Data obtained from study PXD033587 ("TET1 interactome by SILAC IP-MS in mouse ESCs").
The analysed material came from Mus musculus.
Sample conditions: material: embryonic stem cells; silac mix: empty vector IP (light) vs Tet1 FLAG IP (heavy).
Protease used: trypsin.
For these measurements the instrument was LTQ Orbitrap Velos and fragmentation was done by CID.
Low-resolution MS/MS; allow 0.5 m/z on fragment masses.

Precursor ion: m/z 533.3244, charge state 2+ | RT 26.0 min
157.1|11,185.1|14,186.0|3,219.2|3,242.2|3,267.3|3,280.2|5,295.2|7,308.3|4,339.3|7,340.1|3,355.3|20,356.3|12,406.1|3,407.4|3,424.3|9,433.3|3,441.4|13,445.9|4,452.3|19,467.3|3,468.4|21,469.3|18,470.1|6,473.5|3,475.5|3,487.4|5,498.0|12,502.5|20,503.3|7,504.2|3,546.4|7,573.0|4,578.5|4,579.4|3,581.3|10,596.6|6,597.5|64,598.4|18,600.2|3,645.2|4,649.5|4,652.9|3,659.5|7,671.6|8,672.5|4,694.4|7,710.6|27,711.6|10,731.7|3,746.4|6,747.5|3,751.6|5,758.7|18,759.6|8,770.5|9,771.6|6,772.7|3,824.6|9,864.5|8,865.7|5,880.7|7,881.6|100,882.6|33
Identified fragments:
ion	m/z
y3	355.3
y4	468.4
y5	597.5
y6	710.6
y7	824.6
y8	881.6
y9^2+	498.0
b3	242.2
b4	356.3
b4-NH3	339.3
b5-NH3	452.3
b6-NH3	581.3
b7-NH3	694.4
b8-NH3	751.6
a2	157.1
y1 or b2	185.1
y8^2+ or a5	441.4
b9-NH3 or y8-NH3	864.5
y6 M+1	711.6
y8 M+1	882.6
Putative peptide: AIGNIELGIR[Label:13C(6)15N(4)] (99%)
PTMs: a heavy SILAC label on R10
Elemental formula: C40[13C]6H82N10[15N]4O14
Calculated monoisotopic mass: 1064.6218 Da
Share of listed intensity explained: 62%
Residues whose order the peaks leave open: G8-R10